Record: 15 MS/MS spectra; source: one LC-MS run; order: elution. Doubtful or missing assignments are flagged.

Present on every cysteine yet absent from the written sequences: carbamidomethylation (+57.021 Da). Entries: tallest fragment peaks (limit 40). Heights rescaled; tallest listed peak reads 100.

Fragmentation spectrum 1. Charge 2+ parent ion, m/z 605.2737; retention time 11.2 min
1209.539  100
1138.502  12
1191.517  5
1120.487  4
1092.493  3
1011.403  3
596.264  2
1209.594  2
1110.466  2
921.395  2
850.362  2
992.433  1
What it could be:
1. VVQVQEEAAQA with a calcium ion in place of two protons (+37.947 Da); the site is not settled, probability 40%
Assigned peaks:
- y9, 1011.403
- y10, 1110.466
- b7, 850.362
- b8, 921.395
- b9, 992.433
- b10, 1120.487
- a10, 1092.493
- p-H2O 2+, 596.264
- p, 1209.539

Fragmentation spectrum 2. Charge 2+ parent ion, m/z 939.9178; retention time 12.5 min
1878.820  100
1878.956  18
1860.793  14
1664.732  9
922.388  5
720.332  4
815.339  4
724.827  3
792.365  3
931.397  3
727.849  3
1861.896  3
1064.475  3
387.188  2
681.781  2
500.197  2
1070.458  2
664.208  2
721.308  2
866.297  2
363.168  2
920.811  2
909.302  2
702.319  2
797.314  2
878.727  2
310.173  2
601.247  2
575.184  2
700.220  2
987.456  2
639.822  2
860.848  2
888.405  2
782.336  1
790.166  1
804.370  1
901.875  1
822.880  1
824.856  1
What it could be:
1. VDTN(deam)GNNVSWASADHYK, probability 70%
2. VDTNGNN(deam)VSWASADHYK, probability 5%
Assigned peaks (top candidate):
- y2, 310.173
- y6, 720.332
- y9, 1064.475
- y13 2+, 724.827
- y14 2+, 782.336
- y15, 1664.732
- b8, 815.339
- y6-H2O, 702.319
- b10-H2O, 1070.458
- p-NH3 2+, 931.397
- p, 1878.820

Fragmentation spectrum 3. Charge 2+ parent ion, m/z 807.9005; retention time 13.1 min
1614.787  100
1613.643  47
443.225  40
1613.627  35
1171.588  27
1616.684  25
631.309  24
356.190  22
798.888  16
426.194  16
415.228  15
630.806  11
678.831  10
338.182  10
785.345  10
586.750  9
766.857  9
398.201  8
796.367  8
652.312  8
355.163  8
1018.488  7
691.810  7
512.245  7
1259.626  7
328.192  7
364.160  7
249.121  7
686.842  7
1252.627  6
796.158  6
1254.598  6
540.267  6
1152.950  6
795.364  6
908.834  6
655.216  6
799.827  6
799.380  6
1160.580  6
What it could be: unassigned

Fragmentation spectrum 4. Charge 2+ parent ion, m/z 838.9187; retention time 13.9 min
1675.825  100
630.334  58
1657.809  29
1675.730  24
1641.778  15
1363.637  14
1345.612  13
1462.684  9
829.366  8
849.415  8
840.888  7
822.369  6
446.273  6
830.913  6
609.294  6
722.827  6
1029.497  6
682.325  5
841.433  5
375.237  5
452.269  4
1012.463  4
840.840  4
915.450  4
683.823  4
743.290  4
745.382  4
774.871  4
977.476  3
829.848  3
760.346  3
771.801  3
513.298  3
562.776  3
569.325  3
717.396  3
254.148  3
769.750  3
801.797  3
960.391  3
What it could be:
1. ITVTGNNQSNW(ox)ASIR, probability 90%
Chemical formula: C70H113N23O25
Mass error: -2.9 ppm
Protein match: Glycoside hydrolase family 2 sugar binding (Amuc_0290, B2UMS6)
Assigned peaks:
- y3, 375.237
- y4, 446.273
- y7, 849.415
- y8, 977.476
- y12, 1363.637
- y12 2+, 682.325
- y13, 1462.684
- b9, 915.450
- b10, 1029.497
- y5-H2O, 630.334
- y12-H2O, 1345.612
- b10-NH3, 1012.463

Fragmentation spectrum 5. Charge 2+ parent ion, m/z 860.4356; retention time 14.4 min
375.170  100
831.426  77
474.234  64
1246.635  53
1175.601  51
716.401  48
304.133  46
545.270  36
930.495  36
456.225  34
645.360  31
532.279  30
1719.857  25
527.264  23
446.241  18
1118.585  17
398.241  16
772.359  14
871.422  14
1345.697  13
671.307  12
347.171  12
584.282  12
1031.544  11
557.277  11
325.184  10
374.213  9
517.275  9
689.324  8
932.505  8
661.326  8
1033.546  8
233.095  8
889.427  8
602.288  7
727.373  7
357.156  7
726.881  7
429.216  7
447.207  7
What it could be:
1. TMAAVAGSTVN(deam)ALGTAQR, probability 99%
Chemical formula: C70H122N22O26S
Mass error: -3.2 ppm
Protein match: Outer membrane autotransporter barrel domain protein (Amuc_1283, B2URM3)
Assigned peaks:
- y3, 374.213
- y5, 532.279
- y6, 645.360
- y7, 716.401
- y8, 831.426
- y9, 930.495
- y10, 1031.544
- y11, 1118.585
- y12, 1175.601
- y13, 1246.635
- y14, 1345.697
- b2, 233.095
- b3, 304.133
- b4, 375.170
- b5, 474.234
- b6, 545.270
- b7, 602.288
- b8, 689.324
- b10, 889.427
- b4-H2O, 357.156
- b5-H2O, 456.225
- b6-H2O, 527.264
- b7-H2O, 584.282
- b8-H2O, 671.307
- b9-H2O, 772.359
- b10-H2O, 871.422
- a4, 347.171
- a5, 446.241
- a6, 517.275
- a8, 661.326
- p, 1719.857

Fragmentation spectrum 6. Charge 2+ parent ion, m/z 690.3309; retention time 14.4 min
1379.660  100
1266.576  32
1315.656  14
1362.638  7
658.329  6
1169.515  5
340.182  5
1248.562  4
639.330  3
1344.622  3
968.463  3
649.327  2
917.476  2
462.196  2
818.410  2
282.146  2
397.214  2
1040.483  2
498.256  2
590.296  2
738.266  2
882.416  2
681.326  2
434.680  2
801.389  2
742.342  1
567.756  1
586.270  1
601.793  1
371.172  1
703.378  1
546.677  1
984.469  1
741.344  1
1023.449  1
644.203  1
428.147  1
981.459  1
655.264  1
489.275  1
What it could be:
1. LPEGTQN(deam)GM(ox)IFR, probability 98%
Chemical formula: C59H94N16O20S
Mass error: -5.7 ppm
Protein match: Chaperone protein DnaJ (dnaJ, B2UL09)
Assigned peaks:
- y5, 639.330
- y7, 882.416
- y9, 1040.483
- y10, 1169.515
- y11, 1266.576
- b3, 340.182
- b4, 397.214
- b5, 498.256
- b7, 741.344
- y7-CH4SO, 818.410
- y9-NH3, 1023.449
- y11-H2O, 1248.562
- p-H2O 2+, 681.326
- p, 1379.660

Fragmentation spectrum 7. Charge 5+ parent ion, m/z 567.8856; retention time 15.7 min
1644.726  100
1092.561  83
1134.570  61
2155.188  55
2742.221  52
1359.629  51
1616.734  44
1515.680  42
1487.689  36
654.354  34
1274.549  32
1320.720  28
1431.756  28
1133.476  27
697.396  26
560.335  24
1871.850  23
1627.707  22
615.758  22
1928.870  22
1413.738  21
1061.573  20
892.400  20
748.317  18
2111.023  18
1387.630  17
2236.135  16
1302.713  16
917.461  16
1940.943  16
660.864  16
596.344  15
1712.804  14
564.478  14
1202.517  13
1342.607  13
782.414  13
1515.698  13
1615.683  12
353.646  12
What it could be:
1. AVRPTEQNPEGGIQEINGPIHISNVK plus a calcium ion in place of two protons (+37.947 Da), site not determined, probability 40%
Assigned peaks:
- y5, 560.335
- y6, 697.396
- y11 2+, 596.344
- y12, 1320.720
- y12 2+, 660.864
- b6, 654.354
- b7, 782.414
- b12, 1274.549
- b13, 1387.630
- b14, 1515.680
- b15, 1644.726
- b17, 1871.850
- b18, 1928.870
- y10-NH3, 1061.573
- y12-H2O, 1302.713
- y13-NH3, 1431.756
- b15-NH3, 1627.707
- a13, 1359.629
- a14, 1487.689
- a15, 1616.734
- p-NH3 5+, 564.478

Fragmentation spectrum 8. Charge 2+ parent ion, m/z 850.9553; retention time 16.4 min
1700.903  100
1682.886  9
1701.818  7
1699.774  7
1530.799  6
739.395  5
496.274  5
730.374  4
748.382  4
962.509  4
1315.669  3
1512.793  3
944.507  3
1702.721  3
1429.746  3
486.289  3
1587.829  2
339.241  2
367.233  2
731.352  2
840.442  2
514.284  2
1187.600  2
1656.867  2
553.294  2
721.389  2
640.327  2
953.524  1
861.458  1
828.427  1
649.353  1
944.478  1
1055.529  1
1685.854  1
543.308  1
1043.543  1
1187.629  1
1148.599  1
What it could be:
1. LGTIEGS(-h2o)VTLGENTTVK, probability 50%
2. LGTIE(-h2o)GSVTLGENTTVK, probability 20%
3. LGT(-h2o)IEGSVTLGENTTVK, probability 10%
Assigned peaks (top candidate):
- y7, 748.382
- y8, 861.458
- y9, 962.509
- y12, 1187.629
- y14, 1429.746
- y15, 1530.799
- y16, 1587.829
- b5, 514.284
- b7, 640.327
- b8, 739.395
- b9, 840.442
- b10, 953.524
- y7-H2O, 730.374
- y7-NH3, 731.352
- y9-H2O, 944.507
- y15-H2O, 1512.793
- b4-H2O, 367.233
- b5-H2O, 496.274
- b6-H2O, 553.294
- b8-H2O, 721.389
- a5, 486.289
- p, 1700.903

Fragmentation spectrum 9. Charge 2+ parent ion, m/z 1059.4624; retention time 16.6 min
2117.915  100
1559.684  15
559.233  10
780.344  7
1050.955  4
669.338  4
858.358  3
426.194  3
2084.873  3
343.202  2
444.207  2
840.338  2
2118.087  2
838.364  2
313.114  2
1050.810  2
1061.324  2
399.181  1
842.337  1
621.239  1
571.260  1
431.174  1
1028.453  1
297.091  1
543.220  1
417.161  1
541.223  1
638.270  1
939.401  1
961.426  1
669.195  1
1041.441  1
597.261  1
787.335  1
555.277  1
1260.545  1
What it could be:
1. ENSLDPMAGQNSGFN(deam)PDPAR, probability 35%
2. ENSLDPMAGQN(deam)SGFNPDPAR, probability 25%
Assigned peaks (top candidate):
- y3, 343.202
- y5, 555.277
- y9, 961.426
- y12, 1260.545
- y15, 1559.684
- y15 2+, 780.344
- b4, 444.207
- b5, 559.233
- b7, 787.335
- b8, 858.358
- b3-H2O, 313.114
- b4-H2O, 426.194
- b5-H2O, 541.223
- b6-H2O, 638.270
- b8-H2O, 840.338
- p-NH3 2+, 1050.955
- p, 2117.915

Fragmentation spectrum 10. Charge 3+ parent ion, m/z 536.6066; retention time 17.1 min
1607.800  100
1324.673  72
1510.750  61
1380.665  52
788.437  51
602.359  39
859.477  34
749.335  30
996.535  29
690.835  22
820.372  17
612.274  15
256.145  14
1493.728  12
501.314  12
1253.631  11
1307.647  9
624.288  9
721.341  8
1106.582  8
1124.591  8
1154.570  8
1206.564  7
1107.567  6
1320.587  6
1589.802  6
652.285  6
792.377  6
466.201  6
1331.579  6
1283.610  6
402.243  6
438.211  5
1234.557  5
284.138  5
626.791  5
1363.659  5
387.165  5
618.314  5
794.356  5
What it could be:
1. PWAEQHAWTVNLR, probability 99%
Chemical formula: C74H106N22O19
Mass error: -1.5 ppm
Protein match: Disulfide bond chaperones of the HSP33 family-like protein (Amuc_1025, B2UQW6)
Assigned peaks:
- y3, 402.243
- y4, 501.314
- y5, 602.359
- y6, 788.437
- y7, 859.477
- y8, 996.535
- y9, 1124.591
- y10, 1253.631
- y11, 1324.673
- y12, 1510.750
- b2, 284.138
- b5, 612.274
- b6, 749.335
- b7, 820.372
- b10, 1206.564
- y9-H2O, 1106.582
- y9-NH3, 1107.567
- y10-H2O 2+, 618.314
- y11-NH3, 1307.647
- y12-NH3, 1493.728
- b4-H2O, 466.201
- b11-NH3 2+, 652.285
- a2, 256.145
- a6, 721.341
- a7, 792.377
- p, 1607.800
- internal WAE, 387.165

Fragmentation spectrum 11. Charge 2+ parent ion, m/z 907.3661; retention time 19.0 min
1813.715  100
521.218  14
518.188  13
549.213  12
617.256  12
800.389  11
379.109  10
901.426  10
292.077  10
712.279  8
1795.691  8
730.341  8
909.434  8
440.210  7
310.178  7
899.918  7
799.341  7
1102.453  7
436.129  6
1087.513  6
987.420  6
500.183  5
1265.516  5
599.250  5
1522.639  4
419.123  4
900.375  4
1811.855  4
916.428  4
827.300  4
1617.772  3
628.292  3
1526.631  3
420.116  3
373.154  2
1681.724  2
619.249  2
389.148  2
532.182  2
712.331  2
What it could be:
1. CMSGLYDSTGDWMYK, probability 99%
Chemical formula: C78H112N18O26S3
Mass error: +1.1 ppm
Protein match: Glutaminase (glsA, B2UL96)
Termini: one end was not made by the enzyme
Assigned peaks:
- y2, 310.178
- y6, 799.341
- y7, 900.375
- y8, 987.420
- y9, 1102.453
- y10, 1265.516
- y13, 1522.639
- b2, 292.077
- b3, 379.109
- b4, 436.129
- b5, 549.213
- b6, 712.279
- b7, 827.300
- a5, 521.218
- p, 1813.715

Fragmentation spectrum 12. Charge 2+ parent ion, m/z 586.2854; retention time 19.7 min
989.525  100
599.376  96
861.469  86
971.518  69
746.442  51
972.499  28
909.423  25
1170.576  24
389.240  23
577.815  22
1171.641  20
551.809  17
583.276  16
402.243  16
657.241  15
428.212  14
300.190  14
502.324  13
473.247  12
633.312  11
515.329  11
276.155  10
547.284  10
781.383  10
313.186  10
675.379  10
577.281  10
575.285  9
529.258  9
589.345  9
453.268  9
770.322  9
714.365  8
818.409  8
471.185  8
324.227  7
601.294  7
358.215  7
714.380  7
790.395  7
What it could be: unidentified

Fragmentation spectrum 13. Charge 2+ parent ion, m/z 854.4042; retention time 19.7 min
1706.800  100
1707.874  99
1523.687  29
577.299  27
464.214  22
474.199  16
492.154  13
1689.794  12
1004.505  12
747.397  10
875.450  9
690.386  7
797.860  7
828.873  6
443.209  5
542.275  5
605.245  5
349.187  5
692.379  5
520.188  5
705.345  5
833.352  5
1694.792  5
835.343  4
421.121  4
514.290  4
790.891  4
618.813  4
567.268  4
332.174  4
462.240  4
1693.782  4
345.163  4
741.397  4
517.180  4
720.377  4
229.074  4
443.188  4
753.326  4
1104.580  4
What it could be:
1. IACEMVEQGLIDW(ox)K, probability 75%
Assigned peaks:
- y2, 349.187
- y3, 464.214
- y4, 577.299
- y5, 690.386
- y6, 747.397
- y7, 875.450
- y8, 1004.505
- y12, 1523.687
- y13 2+, 797.860
- b3, 345.163
- b4, 474.199
- b5, 605.245
- b7, 833.352
- internal CEM, 421.121
- internal ACEM, 492.154
- internal CEMV, 520.188

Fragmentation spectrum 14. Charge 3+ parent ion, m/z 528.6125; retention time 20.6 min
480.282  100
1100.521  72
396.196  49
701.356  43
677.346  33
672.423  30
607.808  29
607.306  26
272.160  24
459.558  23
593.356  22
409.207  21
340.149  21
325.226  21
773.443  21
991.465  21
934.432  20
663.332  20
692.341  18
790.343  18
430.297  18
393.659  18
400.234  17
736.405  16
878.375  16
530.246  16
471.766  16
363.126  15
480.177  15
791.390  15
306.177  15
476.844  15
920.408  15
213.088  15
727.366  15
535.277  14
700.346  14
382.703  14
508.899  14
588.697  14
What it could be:
1. LASVIPADEAIGYIK + an aluminium ion in place of three protons (+23.958 Da) (site open), probability 90%
Protein match: Pyruvate flavodoxin/ferredoxin oxidoreductase domain protein (Amuc_0799, B2UQ98)
Assigned peaks:
- y4, 480.282
- y10, 1100.521
- y11 2+, 607.306
- b3, 272.160
- b8, 791.390
- b10, 991.465
- y14-NH3 2+, 727.366
- y11 2+ M+1, 607.808

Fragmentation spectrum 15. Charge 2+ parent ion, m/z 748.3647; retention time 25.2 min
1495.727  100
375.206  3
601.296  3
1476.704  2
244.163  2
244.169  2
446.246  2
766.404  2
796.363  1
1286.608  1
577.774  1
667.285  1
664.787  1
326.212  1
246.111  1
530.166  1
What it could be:
1. PIDFQEFMIMPK, probability 85%
Chemical formula: C70H106N14O18S2
Mass error: -6.8 ppm
Termini: one end was not made by the enzyme
Assigned peaks:
- y2, 244.163
- y3, 375.206
- y6, 766.404
- b5, 601.296
- p, 1495.727

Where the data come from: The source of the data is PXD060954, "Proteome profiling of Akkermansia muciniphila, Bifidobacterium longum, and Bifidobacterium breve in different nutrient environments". The sample comes from Akkermansia muciniphila ATCC BAA-835. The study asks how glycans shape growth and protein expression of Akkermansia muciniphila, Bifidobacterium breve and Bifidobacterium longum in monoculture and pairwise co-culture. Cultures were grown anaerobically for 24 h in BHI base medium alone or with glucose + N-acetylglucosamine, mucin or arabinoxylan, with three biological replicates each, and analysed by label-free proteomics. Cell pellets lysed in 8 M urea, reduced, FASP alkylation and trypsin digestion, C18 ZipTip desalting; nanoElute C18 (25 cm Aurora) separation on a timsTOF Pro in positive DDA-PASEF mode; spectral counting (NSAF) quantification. Conditions of this sample: strain: ATCC BAA-835; treatment: monoculture; medium: BHI base medium; material: cell pellet; time: 24 h. Enzyme used for proteolysis: trypsin. Instrument for these spectra: timsTOF Pro.